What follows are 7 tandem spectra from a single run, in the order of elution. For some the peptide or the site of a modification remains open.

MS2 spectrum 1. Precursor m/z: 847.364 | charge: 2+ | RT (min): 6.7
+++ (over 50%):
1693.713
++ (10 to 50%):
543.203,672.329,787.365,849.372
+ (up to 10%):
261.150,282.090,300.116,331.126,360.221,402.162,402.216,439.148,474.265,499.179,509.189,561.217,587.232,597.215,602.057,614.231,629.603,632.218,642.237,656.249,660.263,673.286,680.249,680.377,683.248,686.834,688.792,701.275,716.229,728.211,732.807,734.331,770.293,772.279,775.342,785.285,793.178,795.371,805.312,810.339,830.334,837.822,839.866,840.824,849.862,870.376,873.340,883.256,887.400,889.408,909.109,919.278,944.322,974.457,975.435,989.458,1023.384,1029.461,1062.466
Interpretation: not identified

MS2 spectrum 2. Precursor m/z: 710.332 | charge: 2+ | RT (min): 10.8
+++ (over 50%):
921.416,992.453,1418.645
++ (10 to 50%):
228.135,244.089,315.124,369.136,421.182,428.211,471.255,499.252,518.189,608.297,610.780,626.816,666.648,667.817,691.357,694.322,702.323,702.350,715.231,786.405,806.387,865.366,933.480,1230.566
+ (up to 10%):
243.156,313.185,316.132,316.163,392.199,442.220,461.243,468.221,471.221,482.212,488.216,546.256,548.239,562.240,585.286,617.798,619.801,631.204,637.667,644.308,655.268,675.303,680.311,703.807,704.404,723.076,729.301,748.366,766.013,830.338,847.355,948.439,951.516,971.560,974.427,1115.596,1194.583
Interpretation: no reliable match

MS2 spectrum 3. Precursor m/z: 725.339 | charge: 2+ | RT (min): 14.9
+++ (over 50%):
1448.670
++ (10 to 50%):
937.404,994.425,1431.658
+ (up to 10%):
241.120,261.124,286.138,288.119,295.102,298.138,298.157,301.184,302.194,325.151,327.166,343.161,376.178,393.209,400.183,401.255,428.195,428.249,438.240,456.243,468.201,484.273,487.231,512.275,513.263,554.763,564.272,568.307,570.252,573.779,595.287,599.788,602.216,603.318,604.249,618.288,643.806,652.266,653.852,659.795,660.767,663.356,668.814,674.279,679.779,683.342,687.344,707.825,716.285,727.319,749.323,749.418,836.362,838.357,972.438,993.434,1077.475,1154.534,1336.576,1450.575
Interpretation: YPLDDVEINDEK, 0.30
Peak labels:
  261.124 b2
  595.287 y10^2
  604.249 b5
  643.806 y11^2

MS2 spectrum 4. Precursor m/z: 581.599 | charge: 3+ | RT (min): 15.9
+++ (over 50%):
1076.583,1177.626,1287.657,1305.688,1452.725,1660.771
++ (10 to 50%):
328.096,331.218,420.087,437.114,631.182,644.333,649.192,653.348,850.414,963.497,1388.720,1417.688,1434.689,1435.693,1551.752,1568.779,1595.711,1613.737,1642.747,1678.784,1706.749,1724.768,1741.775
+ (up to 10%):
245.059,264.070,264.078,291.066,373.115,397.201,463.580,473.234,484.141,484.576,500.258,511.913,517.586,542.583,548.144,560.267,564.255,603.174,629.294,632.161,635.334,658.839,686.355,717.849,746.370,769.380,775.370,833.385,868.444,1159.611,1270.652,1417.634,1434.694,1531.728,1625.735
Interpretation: unknown

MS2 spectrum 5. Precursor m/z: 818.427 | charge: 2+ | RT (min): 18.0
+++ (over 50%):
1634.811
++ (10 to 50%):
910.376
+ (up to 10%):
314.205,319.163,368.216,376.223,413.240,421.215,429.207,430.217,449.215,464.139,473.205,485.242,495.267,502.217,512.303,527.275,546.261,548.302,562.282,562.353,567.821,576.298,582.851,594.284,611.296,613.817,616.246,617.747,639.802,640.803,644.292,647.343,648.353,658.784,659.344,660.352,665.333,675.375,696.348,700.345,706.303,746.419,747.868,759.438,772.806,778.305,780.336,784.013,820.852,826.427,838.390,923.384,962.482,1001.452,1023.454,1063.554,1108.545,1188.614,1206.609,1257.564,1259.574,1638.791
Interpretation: unidentified

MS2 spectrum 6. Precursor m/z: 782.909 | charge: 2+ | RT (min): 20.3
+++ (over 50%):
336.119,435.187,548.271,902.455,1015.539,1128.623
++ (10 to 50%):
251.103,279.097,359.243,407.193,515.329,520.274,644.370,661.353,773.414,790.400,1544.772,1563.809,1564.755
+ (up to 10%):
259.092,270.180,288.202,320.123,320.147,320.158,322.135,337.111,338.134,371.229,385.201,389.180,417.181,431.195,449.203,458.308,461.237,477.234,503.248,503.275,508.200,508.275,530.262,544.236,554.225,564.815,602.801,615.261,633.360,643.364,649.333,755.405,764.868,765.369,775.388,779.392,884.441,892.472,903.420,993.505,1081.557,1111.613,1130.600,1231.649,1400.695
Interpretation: FVSDVLEEEEKLK, 0.35
Peak labels:
  431.195 b4-H2O
  449.203 b4
  520.274 a5
  530.262 b5-H2O
  548.271 b5
  633.360 a6
  661.353 b6
  790.400 b7
  1231.649 y10
  1400.695 b12-H2O

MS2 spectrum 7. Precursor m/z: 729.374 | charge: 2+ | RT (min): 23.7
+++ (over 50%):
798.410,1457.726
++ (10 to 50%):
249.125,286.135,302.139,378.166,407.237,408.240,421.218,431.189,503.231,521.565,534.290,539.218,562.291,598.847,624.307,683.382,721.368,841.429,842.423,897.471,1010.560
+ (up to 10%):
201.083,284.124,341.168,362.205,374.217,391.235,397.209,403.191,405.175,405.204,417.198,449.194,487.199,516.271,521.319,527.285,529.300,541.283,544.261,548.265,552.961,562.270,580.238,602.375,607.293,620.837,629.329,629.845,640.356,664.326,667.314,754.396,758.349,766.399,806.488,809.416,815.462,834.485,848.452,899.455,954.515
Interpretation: unknown

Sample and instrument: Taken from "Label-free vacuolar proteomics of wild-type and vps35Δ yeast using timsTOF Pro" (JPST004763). Sample: Saccharomyces cerevisiae. The sample: strain: BY4741; material: isolated vacuoles; genotype: vps35 deletion; time: stationary phase. The protease used was trypsin. The data come from timsTOF Pro.